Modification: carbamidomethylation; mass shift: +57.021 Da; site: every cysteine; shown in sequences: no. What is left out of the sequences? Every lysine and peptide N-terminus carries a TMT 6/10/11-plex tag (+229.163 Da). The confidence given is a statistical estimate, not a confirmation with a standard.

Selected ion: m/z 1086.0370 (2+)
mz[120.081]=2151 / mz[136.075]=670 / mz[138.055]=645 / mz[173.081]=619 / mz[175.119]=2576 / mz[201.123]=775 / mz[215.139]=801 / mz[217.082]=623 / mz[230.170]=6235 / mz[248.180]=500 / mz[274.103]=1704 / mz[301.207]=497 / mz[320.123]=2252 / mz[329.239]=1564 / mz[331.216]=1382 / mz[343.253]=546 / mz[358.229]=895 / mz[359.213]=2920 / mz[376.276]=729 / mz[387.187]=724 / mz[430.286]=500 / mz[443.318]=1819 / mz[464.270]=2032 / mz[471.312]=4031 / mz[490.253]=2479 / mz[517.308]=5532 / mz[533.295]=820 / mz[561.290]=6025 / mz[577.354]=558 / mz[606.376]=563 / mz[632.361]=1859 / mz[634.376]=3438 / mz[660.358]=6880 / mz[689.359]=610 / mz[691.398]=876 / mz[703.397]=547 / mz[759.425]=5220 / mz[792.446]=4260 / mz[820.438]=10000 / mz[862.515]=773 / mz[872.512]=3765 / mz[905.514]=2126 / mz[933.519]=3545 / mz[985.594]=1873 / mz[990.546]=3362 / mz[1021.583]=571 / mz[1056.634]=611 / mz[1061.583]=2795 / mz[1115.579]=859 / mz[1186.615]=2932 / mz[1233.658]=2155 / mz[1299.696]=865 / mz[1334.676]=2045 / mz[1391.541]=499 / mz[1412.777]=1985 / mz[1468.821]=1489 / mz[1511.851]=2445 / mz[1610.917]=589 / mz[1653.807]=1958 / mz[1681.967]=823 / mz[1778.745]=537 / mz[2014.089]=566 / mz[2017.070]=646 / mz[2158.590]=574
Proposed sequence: AGLYGEIGATGDFGDIGDTI
Probability: 0.99
Alternatives: -
Mods: only the fixed ones; Theoretical neutral mass: 2170.0633 Da; Share of listed intensity explained: 43%; Bonds covered: 11 of 19; From protein: Collagen alpha-2(IV) chain (COL4A2, P08572); Protein's organism: Homo sapiens; Specificity: one end was not made by the enzyme
Explained peaks:
301.207 → b1
358.229 → b2
471.312 → b3
634.376 → b4
691.398 → b5
820.438 → b6
933.519 → b7
990.546 → b8
1061.583 → b9
1334.676 → b12
1653.807 → b15
215.139 → y2-18
387.187 → y4-18
443.318 → a3
606.376 → a4
792.446 → a6
274.103 → TGD internal
320.123 → GDF internal
120.081 → imm F
136.075 → imm Y
230.170 → intact tag

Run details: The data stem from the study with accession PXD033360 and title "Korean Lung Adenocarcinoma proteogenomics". The sample analysed here came from Homo sapiens. Conditions of this sample: material: lung tissue; clinical group: never-smoker lung adenocarcinoma without EGFR or ALK alteration; extract: tryptic peptides, high-pH reversed-phase fraction, global proteome; fraction: 24. The peptides result from digestion with trypsin. Fragmentation: HCD; instrument: Q Exactive.